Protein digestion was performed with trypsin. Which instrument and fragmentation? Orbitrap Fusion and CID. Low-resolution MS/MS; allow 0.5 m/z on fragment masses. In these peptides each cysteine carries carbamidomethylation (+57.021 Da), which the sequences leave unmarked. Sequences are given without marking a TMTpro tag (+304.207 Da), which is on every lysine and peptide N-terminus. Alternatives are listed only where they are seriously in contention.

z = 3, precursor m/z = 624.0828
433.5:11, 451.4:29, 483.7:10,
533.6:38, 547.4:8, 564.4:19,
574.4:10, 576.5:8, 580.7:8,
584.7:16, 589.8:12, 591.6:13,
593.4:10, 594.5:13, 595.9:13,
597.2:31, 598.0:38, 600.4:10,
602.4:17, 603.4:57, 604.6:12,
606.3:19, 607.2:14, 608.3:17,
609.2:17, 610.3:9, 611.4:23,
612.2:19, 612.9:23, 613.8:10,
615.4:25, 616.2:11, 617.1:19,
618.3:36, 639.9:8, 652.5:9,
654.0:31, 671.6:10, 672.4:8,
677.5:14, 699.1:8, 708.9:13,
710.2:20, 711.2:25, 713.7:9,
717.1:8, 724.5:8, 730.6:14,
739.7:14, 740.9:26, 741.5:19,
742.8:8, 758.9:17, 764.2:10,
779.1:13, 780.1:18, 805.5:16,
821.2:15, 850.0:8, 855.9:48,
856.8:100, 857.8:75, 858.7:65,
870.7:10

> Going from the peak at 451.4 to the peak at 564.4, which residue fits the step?
It works out to 113.0, which fits leucine or isoleucine (L/I) (residue mass 113.1).

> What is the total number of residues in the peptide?
A total of 8 residues.

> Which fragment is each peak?
451.4,y1
564.4,y2
677.5,y3
805.5,y4
533.6,b4 2+
597.2,b5 2+
654.0,b6 2+
618.3,precursor-H2O 3+

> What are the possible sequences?
KQTVQLLK - 99%